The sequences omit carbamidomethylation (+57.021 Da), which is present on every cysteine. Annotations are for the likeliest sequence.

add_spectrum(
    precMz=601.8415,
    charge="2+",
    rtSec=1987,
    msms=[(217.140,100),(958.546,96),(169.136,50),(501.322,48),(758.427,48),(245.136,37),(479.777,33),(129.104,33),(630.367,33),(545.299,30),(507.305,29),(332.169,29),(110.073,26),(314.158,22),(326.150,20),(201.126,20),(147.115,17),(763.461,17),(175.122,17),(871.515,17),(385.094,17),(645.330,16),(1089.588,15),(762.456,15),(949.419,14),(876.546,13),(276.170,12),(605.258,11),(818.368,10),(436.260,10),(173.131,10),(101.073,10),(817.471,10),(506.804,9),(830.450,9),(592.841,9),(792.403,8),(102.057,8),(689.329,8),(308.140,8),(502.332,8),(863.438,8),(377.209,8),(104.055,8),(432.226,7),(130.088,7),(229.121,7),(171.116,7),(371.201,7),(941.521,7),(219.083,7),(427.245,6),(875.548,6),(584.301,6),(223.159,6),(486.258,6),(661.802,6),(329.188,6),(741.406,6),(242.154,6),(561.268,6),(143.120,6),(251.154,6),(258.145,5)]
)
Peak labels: 147.115 is y1 +K; 501.322 is y4 +PTR; 630.367 is y5 +E; 758.427 is y6 +Q; 871.515 is y7 +L; 436.260 is y7++; 958.546 is y8 +S; 479.777 is y8++; 1089.588 is y9 +M; 545.299 is y9++; 245.136 is b2 +IM; 332.169 is b3 +S; 129.104 is y1-H2O; 130.088 is y1-NH3; 741.406 is y6-NH3; 371.201 is y6-NH3++; 941.521 is y8-NH3; 314.158 is b3-H2O; 427.245 is b4-H2O; 217.140 is a2; 592.841 is prec-H2O++; 173.131 is SL-CO internal; 201.126 is SL internal; 219.083 is MS internal; 242.154 is LQ internal; 329.188 is SLQ internal; 101.073 is imm Q; 102.057 is imm E; 104.055 is imm M
Possible sequences: {"IMSLQEPTRK": 0.99}
Elemental formula: C51H91N15O16S | Monoisotopic mass: 1201.6489 Da | Precursor error: +16.2 ppm | Cleavages seen: 7 of 9 | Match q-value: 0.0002 | Measured neutral mass: 1201.668 Da

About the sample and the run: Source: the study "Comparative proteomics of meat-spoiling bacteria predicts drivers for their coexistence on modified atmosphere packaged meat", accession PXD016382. Recorded for this sample: material: bacterial cells; medium: meat simulation medium; time: exponential growth phase. The peptides result from digestion with trypsin. Fragmentation by HCD; spectra measured on Q Exactive HF-X.